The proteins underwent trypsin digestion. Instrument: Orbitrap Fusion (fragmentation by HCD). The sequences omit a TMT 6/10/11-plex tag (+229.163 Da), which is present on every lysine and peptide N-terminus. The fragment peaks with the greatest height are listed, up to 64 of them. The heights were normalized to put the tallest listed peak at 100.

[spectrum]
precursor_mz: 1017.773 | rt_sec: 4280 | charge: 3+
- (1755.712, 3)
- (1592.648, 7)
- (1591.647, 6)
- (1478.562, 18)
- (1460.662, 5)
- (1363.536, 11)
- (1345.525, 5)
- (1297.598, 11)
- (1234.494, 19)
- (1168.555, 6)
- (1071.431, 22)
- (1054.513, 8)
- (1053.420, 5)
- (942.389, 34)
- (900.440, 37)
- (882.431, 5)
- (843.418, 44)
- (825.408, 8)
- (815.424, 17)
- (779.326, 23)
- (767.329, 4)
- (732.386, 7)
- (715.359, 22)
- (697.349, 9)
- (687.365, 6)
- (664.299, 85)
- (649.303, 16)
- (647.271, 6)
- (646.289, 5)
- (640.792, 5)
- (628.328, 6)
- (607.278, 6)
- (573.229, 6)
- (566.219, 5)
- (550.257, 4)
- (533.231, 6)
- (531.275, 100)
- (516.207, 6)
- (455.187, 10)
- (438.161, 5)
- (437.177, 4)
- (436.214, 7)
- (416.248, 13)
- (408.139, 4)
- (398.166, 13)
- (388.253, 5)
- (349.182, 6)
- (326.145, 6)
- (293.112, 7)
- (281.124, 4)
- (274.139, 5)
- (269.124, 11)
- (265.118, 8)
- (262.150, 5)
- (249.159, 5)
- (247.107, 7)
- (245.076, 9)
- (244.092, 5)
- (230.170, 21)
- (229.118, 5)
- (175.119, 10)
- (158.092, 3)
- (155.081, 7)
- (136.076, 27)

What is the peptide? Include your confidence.
  WDPSQGPGNEYIDEYEYDGGNSSSR (99%)

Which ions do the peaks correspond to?
531.275  b2
664.299  y7
843.418  b5
900.440  b6
942.389  y9
136.076  immonium Y
779.326  y8
1071.431  y10
715.359  b4
230.170  whole tag
1234.494  y11
1478.562  y13
815.424  a5
398.166  int. PGNE
416.248  b1
269.124  int. PGN
1297.598  b10
1363.536  y12
175.119  y1
245.076  int. DE
697.349  b4-18
825.408  b5-18
265.118  int. EY-28
1054.513  b8
293.112  int. EY
1592.648  y14 isotope
436.214  y4
155.081  int. GP
1591.647  y14
1168.555  b9
326.145  int. GPGN
647.271  y7-17
628.328  b3
687.365  a4
533.231  y5-17
607.278  y6
349.182  y3
244.092  int. NE
1460.662  b11
229.118  int. ID
1345.525  y12-18
646.289  y7-18
388.253  a1
1053.420  y10-18
262.150  y2
882.431  b6-18
408.139  int. DEY
550.257  y5
158.092  y1-17

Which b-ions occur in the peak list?
b1, b2, b3, b4, b5, b6, b8, b9, b10 and b11.

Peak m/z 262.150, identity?
That peak, m/z 262.150, is y2: the last 2 residues (SR), charge 1+.

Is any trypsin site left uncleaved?
Missed cleavages: none.